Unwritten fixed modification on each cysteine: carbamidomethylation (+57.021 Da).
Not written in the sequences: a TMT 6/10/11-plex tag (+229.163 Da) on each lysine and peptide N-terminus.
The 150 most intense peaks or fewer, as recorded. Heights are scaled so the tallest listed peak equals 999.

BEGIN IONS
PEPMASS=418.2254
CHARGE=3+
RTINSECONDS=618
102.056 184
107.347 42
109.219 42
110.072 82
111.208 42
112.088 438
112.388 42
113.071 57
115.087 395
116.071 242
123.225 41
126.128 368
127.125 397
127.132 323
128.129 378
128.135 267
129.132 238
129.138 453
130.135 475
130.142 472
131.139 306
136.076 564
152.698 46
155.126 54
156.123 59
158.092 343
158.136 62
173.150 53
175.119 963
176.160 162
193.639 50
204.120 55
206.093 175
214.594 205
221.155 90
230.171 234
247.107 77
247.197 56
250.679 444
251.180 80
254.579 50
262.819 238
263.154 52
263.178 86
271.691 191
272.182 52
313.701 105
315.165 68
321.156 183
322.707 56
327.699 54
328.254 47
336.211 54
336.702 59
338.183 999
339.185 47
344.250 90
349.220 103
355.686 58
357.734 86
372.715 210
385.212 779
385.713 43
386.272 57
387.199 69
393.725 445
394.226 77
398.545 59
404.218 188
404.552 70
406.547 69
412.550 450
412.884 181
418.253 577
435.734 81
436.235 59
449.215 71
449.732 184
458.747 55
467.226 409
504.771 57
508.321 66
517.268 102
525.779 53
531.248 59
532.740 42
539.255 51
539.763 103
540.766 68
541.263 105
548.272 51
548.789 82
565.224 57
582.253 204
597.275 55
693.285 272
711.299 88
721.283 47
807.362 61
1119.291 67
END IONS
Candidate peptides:
1) RREDEYR, 0.99
Modifications: only the fixed ones
Molecular formula: C49[13C]4H86N17[15N]O17
Calculated monoisotopic mass: 1251.6523 Da
Explained intensity: 65%
Taxon: Mus musculus
Observed mass: 1251.654 Da
Order not fixed by the main ion series: none
Fragment ions: 175.119: y1 +R | 338.183: y2 +Y | 467.226: y3 +E | 582.253: y4 +D | 711.299: y5 +E | 386.272: b1 +R | 193.639: b1(2+) | 271.691: b2(2+) +R | 336.211: b3(2+) +E | 393.725: b4(2+) +D | 158.092: y1-NH3 | 321.156: y2-NH3 | 449.215: y3-H2O | 565.224: y4-NH3 | 693.285: y5-H2O | 263.178: b2-NH3(2+) | 327.699: b3-NH3(2+) | 385.212: b4-NH3(2+) | 449.732: b5-NH3(2+) | 412.550: parent-NH3(3+) | 102.056: Imm-E | 112.088: Imm-R-NH3 | 136.076: Imm-Y | 230.171: intact tag | 126.128: reporter ion | 127.125: reporter ion | 127.132: reporter ion | 128.129: reporter ion | 128.135: reporter ion | 129.132: reporter ion | 129.138: reporter ion | 130.135: reporter ion | 130.142: reporter ion | 131.139: reporter ion | 339.185: y2 isotope | 385.713: b4-NH3(2+) isotope | 394.226: b4(2+) isotope | 412.884: parent-NH3(3+) isotope

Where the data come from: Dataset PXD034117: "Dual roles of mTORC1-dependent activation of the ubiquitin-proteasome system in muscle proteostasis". Taxonomy: Mus musculus. Conditions of this sample: material: skeletal muscle. The peptides come from proteins digested with trypsin. Instrument: Q Exactive HF.